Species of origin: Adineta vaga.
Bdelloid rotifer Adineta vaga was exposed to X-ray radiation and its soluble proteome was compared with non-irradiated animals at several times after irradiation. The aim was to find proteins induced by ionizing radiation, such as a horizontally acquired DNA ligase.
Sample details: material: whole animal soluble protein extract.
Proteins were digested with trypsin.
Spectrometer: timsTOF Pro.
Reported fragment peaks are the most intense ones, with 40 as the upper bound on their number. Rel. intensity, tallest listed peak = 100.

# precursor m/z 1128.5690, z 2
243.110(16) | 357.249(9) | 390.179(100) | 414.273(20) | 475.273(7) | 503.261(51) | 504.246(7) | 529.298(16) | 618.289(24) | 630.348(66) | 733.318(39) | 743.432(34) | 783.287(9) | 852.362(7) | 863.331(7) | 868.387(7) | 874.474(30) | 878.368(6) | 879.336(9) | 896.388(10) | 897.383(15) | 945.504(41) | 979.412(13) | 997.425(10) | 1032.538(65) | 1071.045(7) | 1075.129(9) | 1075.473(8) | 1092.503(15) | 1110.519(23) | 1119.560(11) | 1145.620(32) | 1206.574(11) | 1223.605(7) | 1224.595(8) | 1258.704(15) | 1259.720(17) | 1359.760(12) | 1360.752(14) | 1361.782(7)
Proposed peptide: NQFIDDYTLLSAMITDGPLK with an M+1 precursor
Est. probability: 90%
Modifications: none | Chemical formula: C101H159N23O33S | Explained intensity: 89% | Observed mass: 2255.123 Da (M+1 peak) | Order not fixed by the main ion series: P18-K20
Matched peaks: y3 357.249, y4 414.273, y5 529.298, y6 630.348, y7 743.432, y8 874.474, y9 945.504, y10 1032.538, y11 1145.620, y12 1258.704, y13 1359.760, y19^2 1071.045, b2 243.110, b3 390.179, b4 503.261, b5 618.289, b6 733.318, b7 896.388, b8 997.425, b9 1110.519, b10 1223.605, b7-18 878.368, b8-18 979.412, b9-18 1092.503, b10-17 1206.574, a7 868.387, p-17^2 1119.560, int(QFID) 504.246, b7 M+1 897.383, y13 M+1 1360.752